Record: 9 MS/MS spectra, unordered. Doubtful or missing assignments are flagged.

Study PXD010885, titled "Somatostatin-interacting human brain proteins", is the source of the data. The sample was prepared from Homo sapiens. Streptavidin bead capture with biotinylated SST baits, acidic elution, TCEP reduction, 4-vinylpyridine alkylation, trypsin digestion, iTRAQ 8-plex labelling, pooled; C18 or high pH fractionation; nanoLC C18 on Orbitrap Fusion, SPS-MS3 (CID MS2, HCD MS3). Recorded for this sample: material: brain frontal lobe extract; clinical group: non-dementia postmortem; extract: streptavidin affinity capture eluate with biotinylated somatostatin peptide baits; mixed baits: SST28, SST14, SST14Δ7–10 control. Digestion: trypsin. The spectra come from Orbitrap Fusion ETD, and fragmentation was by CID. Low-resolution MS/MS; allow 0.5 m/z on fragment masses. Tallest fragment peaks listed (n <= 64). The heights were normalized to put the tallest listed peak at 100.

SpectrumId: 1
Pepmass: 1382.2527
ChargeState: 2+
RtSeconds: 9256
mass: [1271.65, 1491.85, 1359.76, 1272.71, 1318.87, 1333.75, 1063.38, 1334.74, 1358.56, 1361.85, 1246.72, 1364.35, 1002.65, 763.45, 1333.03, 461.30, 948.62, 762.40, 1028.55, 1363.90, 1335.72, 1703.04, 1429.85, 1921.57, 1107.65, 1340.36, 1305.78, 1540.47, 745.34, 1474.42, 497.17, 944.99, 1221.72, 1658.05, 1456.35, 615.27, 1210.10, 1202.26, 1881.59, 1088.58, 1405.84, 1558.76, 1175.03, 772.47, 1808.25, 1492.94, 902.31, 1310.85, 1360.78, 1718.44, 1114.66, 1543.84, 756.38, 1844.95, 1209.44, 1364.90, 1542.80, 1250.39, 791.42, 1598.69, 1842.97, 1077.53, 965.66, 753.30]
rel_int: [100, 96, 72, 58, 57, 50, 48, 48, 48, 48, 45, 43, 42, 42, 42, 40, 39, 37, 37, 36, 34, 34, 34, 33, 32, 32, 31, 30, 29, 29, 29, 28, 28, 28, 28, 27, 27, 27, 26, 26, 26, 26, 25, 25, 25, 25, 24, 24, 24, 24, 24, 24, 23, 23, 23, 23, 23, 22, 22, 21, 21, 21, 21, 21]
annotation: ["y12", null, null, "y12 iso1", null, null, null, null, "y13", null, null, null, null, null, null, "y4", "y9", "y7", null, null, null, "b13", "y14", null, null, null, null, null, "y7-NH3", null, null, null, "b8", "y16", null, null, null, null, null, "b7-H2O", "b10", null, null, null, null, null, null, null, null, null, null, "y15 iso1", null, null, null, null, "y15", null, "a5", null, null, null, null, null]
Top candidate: (+304.21)-LNVTSTWN(+0.98)LASPLLSVSVDGTQR
Chance of being right: 0.50
Alternatives: (+304.21)-LN(+0.98)VTSTWNLASPLLSVSVDGTQR 0.30; (+304.21)-LNVTSTWNLASPLLSVSVDGTQR at M+1 0.05
From protein: Propionyl-CoA carboxylase alpha chain, mitochondrial (PCCA, P05165); Neutral mass: 2762.491 Da

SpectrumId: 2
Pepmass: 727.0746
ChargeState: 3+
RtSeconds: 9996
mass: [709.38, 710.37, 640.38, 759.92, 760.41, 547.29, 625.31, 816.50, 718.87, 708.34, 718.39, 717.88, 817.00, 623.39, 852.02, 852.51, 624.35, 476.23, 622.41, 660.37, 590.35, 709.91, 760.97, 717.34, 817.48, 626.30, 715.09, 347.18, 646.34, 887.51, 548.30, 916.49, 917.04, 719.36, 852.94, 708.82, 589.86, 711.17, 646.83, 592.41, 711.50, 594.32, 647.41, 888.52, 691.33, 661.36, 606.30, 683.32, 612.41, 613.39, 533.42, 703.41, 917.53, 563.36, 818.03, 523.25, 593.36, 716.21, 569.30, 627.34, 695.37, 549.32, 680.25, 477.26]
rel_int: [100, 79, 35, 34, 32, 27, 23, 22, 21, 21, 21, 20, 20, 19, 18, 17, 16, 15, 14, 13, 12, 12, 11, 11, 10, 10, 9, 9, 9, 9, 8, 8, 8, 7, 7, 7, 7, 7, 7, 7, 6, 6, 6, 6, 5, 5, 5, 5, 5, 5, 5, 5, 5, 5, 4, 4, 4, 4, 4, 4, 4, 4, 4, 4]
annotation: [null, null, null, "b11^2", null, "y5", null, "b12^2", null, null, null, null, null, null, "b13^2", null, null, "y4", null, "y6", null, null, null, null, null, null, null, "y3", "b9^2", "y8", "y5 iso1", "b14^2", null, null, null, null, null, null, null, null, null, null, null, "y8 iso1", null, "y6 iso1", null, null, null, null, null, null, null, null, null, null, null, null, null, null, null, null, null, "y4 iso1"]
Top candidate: (+304.21)-FSPLTTNLINLLAEN(+0.98)GR at M+1
Chance of being right: 0.75
Neutral mass: 2178.202 Da (M+1 peak)

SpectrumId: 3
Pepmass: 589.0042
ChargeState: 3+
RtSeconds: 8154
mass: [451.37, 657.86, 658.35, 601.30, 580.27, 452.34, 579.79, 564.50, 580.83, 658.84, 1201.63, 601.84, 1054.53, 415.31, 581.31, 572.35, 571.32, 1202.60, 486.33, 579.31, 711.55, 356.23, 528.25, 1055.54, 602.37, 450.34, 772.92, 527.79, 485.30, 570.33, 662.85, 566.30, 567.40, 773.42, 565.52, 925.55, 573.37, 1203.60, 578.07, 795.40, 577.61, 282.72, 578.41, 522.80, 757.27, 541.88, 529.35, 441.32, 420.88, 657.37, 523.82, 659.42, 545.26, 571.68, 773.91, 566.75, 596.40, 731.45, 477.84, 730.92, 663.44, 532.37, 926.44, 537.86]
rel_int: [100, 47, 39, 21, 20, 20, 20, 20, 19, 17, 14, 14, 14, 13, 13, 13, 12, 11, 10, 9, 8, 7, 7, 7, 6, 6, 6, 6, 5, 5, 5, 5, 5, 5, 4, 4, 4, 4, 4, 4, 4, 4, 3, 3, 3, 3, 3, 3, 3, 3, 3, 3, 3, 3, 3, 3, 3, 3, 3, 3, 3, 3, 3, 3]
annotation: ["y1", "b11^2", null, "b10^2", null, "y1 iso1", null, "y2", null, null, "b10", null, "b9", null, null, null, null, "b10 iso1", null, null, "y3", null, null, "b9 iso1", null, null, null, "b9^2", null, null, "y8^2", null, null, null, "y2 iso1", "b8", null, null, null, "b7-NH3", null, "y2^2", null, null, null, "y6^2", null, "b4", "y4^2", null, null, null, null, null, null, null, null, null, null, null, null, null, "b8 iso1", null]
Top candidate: VDLLNQEIEFLK(+304.21)
Chance of being right: 0.99
Mass error: -3.9 ppm; Matched intensity: 48%; Cleavages seen: 6 of 11; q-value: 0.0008; From protein: Keratin, type II cytoskeletal 2 epidermal (KRT2, P35908); Neutral mass: 1763.991 Da; Residues the ladder does not order: V1-L4, N5-Q6, E7-I8

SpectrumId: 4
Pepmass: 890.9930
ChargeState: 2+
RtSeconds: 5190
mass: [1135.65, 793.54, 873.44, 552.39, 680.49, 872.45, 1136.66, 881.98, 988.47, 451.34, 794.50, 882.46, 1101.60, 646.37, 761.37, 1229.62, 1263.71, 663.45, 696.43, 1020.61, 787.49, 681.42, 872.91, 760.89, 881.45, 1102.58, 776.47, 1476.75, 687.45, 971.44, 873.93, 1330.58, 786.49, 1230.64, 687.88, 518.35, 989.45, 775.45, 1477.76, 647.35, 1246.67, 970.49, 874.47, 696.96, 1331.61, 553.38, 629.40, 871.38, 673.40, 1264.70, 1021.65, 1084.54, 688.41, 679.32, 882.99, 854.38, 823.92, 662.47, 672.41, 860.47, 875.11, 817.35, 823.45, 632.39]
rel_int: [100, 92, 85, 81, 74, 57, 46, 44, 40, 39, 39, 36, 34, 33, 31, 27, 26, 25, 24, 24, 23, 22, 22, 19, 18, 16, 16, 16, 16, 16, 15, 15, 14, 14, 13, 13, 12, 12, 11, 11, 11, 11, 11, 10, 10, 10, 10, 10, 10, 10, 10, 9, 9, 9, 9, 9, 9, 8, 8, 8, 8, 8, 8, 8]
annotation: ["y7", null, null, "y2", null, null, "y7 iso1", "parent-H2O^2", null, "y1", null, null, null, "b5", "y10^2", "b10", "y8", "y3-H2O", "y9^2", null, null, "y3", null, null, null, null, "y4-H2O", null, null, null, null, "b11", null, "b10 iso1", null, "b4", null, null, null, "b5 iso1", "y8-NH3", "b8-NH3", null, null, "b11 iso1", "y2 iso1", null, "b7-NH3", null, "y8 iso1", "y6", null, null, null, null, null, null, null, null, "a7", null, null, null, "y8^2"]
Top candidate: FLEQQNQVLETK(+304.21)
Chance of being right: 0.99
Mass error: +2.3 ppm; Matched intensity: 44%; Cleavages seen: 8 of 11; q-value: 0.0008; Neutral mass: 1779.971 Da; Residues the ladder does not order: F1-L2, Q7-L9

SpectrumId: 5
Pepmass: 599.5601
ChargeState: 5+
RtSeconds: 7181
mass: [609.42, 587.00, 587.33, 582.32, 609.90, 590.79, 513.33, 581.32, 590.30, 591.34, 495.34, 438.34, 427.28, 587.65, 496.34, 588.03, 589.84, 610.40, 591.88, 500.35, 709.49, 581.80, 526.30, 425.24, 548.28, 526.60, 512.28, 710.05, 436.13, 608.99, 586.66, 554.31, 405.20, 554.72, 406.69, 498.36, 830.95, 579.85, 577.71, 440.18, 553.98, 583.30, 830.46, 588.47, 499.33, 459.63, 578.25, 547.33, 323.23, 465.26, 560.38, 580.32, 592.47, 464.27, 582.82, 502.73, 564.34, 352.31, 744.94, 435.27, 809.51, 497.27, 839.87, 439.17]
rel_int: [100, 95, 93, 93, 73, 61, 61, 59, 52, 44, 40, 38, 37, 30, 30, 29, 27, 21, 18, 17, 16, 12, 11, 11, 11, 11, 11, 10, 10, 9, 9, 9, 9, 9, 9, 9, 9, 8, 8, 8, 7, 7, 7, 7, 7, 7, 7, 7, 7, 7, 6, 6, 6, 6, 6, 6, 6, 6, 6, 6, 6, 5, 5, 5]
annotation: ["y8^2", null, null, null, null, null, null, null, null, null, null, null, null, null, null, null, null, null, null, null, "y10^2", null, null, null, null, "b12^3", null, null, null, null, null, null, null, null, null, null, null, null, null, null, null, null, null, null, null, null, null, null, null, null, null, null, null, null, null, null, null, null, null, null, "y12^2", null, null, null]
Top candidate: HGAK(+304.21)LLYAFAEATVPK(+304.21)VTVITR
Chance of being right: 0.35
Neutral mass: 2992.764 Da

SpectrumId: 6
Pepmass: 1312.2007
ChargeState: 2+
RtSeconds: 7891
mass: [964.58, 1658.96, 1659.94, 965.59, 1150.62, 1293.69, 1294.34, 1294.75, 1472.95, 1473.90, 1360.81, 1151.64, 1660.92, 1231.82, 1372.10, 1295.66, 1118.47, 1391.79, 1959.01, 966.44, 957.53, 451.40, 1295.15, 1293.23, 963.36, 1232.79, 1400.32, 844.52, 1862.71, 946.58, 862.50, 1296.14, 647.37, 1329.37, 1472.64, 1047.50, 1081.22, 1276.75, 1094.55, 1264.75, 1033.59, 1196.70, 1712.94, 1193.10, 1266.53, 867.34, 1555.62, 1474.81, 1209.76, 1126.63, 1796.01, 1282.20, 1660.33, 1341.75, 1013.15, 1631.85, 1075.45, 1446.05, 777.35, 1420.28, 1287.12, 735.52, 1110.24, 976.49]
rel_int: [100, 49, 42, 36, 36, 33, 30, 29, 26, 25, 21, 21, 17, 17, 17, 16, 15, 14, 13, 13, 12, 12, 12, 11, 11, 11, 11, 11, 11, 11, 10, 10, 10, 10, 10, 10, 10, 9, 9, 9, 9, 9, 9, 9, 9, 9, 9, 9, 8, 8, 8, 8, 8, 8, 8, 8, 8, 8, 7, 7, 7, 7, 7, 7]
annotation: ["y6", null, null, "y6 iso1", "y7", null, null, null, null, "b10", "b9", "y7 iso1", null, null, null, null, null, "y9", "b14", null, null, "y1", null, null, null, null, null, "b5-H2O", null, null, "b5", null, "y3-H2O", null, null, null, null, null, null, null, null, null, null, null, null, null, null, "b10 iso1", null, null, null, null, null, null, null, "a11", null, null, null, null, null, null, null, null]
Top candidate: (+304.21)-VELSEQ(+0.98)QLQLWPSDVDK(+304.21)
Chance of being right: 0.30
Alternatives: (+304.21)-VELSEQQLQ(+0.98)LWPSDVDK(+304.21) 0.25; (+304.21)-VELSEQQ(+0.98)LQLWPSDVDK(+304.21) 0.25; (+304.21)-VELSEQQLQLWPSDVDK(+304.21) at M+1 0.05
From protein: 2',3'-cyclic-nucleotide 3'-phosphodiesterase (CNP, P09543); Neutral mass: 2622.387 Da

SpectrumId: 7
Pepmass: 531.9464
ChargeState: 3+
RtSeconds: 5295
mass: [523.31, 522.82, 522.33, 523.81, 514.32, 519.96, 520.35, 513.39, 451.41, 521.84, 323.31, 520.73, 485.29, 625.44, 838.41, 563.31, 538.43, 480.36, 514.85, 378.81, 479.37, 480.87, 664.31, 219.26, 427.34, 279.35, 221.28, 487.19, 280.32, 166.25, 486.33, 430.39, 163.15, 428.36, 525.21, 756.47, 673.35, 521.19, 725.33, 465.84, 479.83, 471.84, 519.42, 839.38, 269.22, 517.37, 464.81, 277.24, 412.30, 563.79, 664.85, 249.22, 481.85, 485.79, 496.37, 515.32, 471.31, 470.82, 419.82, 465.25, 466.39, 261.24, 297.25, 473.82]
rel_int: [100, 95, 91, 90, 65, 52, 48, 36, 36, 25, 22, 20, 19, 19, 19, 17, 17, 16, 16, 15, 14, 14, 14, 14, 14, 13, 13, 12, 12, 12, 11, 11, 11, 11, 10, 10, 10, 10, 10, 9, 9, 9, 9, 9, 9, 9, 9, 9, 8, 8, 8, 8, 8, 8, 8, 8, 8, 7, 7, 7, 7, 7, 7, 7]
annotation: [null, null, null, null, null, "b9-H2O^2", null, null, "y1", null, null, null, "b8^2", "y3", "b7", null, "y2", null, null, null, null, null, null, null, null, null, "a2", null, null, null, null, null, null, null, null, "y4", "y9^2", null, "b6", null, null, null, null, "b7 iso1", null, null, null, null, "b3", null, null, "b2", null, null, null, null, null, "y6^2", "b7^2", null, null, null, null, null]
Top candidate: TFYNQAIMSSK(+304.21)
Chance of being right: 0.99
Mass error: -0.1 ppm; Matched intensity: 20%; Cleavages seen: 8 of 10; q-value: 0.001; From protein: Methylcrotonoyl-CoA carboxylase beta chain, mitochondrial (MCCC2, Q9HCC0); Neutral mass: 1592.817 Da; Residues the ladder does not order: T1-F2, N4-Q5

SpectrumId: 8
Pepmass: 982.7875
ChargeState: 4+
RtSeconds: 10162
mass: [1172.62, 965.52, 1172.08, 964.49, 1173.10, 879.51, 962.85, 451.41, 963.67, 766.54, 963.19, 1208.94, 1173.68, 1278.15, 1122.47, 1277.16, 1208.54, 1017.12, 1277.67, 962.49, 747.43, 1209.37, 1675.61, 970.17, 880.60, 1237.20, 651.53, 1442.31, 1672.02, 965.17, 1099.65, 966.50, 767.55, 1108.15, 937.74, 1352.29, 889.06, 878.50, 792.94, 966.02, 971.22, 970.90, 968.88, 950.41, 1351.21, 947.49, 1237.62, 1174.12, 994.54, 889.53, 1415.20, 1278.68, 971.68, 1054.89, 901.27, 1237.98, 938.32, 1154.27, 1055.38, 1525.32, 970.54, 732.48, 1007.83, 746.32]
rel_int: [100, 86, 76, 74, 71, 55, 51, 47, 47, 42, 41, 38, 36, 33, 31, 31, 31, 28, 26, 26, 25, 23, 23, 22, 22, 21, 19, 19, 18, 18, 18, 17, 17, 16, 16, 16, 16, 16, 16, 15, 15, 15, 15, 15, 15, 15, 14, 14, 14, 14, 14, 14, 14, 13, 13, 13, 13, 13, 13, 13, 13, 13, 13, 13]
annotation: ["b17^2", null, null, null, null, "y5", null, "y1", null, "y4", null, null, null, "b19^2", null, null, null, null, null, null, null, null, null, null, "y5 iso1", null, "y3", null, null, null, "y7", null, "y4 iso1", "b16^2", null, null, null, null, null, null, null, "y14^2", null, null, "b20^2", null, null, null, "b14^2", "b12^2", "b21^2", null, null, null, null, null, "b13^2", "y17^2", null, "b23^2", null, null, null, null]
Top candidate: (+304.21)-WELLQQM(+15.99)N(+0.98)VGTRPINLEPIFQGYIDSLK(+304.21)
Chance of being right: 0.30
Alternatives: (+304.21)-WELLQQ(+0.98)M(+15.99)NVGTRPINLEPIFQGYIDSLK(+304.21) 0.25; (+304.21)-WELLQ(+0.98)QM(+15.99)NVGTRPINLEPIFQGYIDSLK(+304.21) 0.20
Neutral mass: 3927.121 Da

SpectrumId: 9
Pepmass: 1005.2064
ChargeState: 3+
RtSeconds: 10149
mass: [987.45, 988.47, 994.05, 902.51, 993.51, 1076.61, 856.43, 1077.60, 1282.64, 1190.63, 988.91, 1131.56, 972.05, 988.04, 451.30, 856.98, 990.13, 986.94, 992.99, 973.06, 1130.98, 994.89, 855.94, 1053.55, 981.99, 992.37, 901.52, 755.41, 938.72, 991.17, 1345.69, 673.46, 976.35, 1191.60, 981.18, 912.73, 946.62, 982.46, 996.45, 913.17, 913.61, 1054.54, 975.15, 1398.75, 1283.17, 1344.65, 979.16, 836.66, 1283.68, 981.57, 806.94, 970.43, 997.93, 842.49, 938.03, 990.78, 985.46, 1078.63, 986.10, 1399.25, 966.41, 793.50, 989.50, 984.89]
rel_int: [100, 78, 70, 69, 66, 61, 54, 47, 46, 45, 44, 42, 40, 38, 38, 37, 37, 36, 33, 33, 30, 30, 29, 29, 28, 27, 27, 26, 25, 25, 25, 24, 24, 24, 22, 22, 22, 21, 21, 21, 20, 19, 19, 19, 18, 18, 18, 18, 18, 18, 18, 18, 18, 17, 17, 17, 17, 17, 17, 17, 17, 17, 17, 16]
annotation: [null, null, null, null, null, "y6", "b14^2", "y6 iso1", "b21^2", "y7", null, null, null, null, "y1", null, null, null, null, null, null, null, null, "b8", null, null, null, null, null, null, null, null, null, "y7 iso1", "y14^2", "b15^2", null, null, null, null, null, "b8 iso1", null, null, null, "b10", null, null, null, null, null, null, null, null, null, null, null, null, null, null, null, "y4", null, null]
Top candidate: FPQYLQYLYQGPIVLNPWDQVK(+304.21)
Chance of being right: 0.90
Mass error: -2.7 ppm; Matched intensity: 23%; Cleavages seen: 7 of 21; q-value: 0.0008; From protein: Alpha-S2-casein (CSN1S2, P02663); Neutral mass: 3012.597 Da; Residues the ladder does not order: F1-L8, Y9-Q10, G11-V14, P17-W18, D19-V21